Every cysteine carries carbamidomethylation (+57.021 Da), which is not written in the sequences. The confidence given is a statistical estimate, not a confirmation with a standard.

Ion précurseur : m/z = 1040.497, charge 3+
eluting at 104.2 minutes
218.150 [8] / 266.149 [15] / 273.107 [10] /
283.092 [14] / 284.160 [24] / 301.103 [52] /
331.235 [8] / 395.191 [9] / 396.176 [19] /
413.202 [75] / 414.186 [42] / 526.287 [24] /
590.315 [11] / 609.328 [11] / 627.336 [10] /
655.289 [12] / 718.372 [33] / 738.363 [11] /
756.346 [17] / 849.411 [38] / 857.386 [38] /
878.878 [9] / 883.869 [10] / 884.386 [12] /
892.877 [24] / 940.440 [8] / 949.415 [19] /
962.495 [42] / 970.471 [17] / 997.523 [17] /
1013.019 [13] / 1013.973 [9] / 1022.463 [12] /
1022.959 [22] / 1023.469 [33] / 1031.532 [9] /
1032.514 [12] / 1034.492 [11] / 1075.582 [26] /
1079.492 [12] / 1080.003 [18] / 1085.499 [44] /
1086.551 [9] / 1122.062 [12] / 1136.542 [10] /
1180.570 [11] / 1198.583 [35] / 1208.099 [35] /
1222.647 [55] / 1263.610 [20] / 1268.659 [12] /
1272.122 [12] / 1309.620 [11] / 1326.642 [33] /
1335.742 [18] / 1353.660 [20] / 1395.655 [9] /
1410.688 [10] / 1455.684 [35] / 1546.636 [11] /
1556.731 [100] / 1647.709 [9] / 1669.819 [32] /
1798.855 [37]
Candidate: (ac)-EELYQGDAFHQADTHIFIIMGASGDLAK
Confidence in the match: 0.80
Assignments:
218.150 [8] <y2> / 266.149 [15] <unknown> / 273.107 [10] <a2> /
283.092 [14] <b2-H2O> / 284.160 [24] <unknown> / 301.103 [52] <b2> /
331.235 [8] <y3> / 395.191 [9] <unknown> / 396.176 [19] <b3-H2O> /
413.202 [75] <unknown> / 414.186 [42] <b3> / 526.287 [24] <unknown> /
590.315 [11] <y6> / 609.328 [11] <unknown> / 627.336 [10] <unknown> /
655.289 [12] <unknown> / 718.372 [33] <y8> / 738.363 [11] <unknown> /
756.346 [17] <unknown> / 849.411 [38] <y9> / 857.386 [38] <unknown> /
878.878 [9] <unknown> / 883.869 [10] <b15-H2O^2+> / 884.386 [12] <unknown> /
892.877 [24] <b15^2+> / 940.440 [8] <unknown> / 949.415 [19] <b16^2+> /
962.495 [42] <y10> / 970.471 [17] <unknown> / 997.523 [17] <unknown> /
1013.019 [13] <y19^2+> / 1013.973 [9] <unknown> / 1022.463 [12] <unknown> /
1022.959 [22] <b17^2+> / 1023.469 [33] <b17^2+ isotope> / 1031.532 [9] <unknown> /
1032.514 [12] <unknown> / 1034.492 [11] <p-H2O^3+> / 1075.582 [26] <y11> /
1079.492 [12] <b18^2+> / 1080.003 [18] <unknown> / 1085.499 [44] <unknown> /
1086.551 [9] <y20^2+> / 1122.062 [12] <y21^2+> / 1136.542 [10] <unknown> /
1180.570 [11] <unknown> / 1198.583 [35] <unknown> / 1208.099 [35] <y23^2+> /
1222.647 [55] <y12> / 1263.610 [20] <y24-NH3^2+> / 1268.659 [12] <unknown> /
1272.122 [12] <y24^2+> / 1309.620 [11] <unknown> / 1326.642 [33] <unknown> /
1335.742 [18] <y13> / 1353.660 [20] <y25^2+> / 1395.655 [9] <unknown> /
1410.688 [10] <unknown> / 1455.684 [35] <unknown> / 1546.636 [11] <b13> /
1556.731 [100] <unknown> / 1647.709 [9] <b14> / 1669.819 [32] <unknown> /
1798.855 [37] <unknown>

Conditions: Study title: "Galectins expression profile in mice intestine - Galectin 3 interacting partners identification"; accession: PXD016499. Sample source (organism): Mus musculus. Sample details: strain: C57BL/6; material: jejunum enterocytes. enzyme=trypsin. The peptide ions were fragmented by HCD.